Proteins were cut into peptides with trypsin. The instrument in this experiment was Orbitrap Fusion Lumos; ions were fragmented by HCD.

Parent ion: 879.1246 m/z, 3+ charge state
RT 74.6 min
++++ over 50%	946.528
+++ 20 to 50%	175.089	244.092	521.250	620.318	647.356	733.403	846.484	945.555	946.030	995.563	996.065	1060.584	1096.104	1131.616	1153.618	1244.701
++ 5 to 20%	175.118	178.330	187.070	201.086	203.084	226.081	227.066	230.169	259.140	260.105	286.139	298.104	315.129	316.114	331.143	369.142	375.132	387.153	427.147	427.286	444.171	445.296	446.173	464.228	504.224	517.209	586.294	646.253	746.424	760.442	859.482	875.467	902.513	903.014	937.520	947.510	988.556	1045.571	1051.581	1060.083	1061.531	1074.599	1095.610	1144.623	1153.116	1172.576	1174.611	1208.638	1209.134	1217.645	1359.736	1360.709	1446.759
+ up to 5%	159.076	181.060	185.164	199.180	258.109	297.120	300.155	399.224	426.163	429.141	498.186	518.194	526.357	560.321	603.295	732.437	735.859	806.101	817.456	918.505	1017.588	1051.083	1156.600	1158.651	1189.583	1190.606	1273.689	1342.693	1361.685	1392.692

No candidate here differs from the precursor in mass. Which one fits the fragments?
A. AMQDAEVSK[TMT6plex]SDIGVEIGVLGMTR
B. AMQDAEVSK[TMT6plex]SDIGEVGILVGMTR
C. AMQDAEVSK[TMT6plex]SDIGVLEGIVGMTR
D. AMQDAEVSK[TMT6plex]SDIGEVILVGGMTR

D, AMQDAEVSK[TMT6plex]SDIGEVILVGGMTR. How many b and y ions does each candidate match? 20 for A, 20 for B, 19 for C and 23 for D.

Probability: 99%
Fragment assignments: DA-CO internal at 159.076, a2 at 175.089, y1 at 175.118, DA internal at 187.070, AE internal at 201.086, b2 at 203.084, intact tag at 230.169, QD internal at 244.092, y2-NH3 at 259.140, MQ internal at 260.105, DIG internal at 286.139, DAE-H2O internal at 298.104, AEV internal at 300.155, QDA internal at 315.129, DAE internal at 316.114, b3 at 331.143, MQD internal at 375.132, IGEV internal at 399.224, SK[TMT6plex]-H2O internal at 427.286, b4-NH3 at 429.141, QDAE internal at 444.171, SK[TMT6plex] internal at 445.296, b4 at 446.173, y4 at 464.228, y5-NH3 at 504.224, b5 at 517.209, y5 at 521.250, K[TMT6plex]SD internal at 560.321, y6-NH3 at 603.295, y6 at 620.318, b6 at 646.253, SK[TMT6plex]SD internal at 647.356, y7 at 733.403, y8 at 846.484, y15++ at 902.513, y15++ M+1 at 903.014, y16-NH3++ at 937.520, y9 at 945.555, y16++ at 946.030, y17++ at 995.563, y17++ M+1 at 996.065, y18-H2O++ at 1051.083, y18++ at 1060.083, y10 at 1074.599, y19++ at 1095.610, y11 at 1131.616, y20++ at 1153.116, b9-NH3 at 1172.576, y21-NH3++ at 1208.638, y21-NH3++ M+1 at 1209.134, y12 at 1244.701, y13-NH3 at 1342.693, y13 at 1359.736, y14 at 1446.759